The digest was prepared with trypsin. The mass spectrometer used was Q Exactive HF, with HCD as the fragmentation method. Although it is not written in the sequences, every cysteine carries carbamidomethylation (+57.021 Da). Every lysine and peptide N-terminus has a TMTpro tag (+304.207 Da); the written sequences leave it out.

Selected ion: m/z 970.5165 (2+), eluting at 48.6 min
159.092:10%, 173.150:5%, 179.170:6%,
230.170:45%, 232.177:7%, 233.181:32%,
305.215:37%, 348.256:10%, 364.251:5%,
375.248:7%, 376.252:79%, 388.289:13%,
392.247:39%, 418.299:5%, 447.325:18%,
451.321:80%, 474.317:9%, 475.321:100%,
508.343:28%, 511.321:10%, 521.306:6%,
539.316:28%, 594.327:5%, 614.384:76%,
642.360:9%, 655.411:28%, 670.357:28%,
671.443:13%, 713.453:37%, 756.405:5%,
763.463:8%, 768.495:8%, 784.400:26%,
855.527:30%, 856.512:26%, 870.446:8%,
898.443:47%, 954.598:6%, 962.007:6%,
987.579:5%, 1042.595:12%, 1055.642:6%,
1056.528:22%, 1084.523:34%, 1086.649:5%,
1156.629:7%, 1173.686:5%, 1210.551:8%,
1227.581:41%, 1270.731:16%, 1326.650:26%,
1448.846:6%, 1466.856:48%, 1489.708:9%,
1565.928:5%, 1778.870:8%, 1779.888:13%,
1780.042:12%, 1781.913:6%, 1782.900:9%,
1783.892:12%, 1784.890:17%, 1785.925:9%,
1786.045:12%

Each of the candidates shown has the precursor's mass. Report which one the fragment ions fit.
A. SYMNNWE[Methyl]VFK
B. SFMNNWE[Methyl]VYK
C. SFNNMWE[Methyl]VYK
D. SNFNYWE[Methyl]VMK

B, namely SFMNNWE[Methyl]VYK.

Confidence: probable
Fragment matches: 451.321 -> y(1)+, 614.384 -> y(2)+, 713.453 -> y(3)+, 856.512 -> y(4)+, 1042.595 -> y(5)+, 1156.629 -> y(6)+, 392.247 -> b(1)+, 539.316 -> b(2)+, 670.357 -> b(3)+, 784.400 -> b(4)+, 898.443 -> b(5)+, 1084.523 -> b(6)+, 1227.581 -> b(7)+, 1326.650 -> b(8)+, 1489.708 -> b(9)+, 521.306 -> b(2)-H2O+, 1210.551 -> b(7)-NH3+, 364.251 -> a(1)+, 511.321 -> a(2)+, 642.360 -> a(3)+, 756.405 -> a(4)+, 870.446 -> a(5)+, 1056.528 -> a(6)+, 962.007 -> precursor-NH3++, 159.092 -> immonium W, 305.215 -> intact tag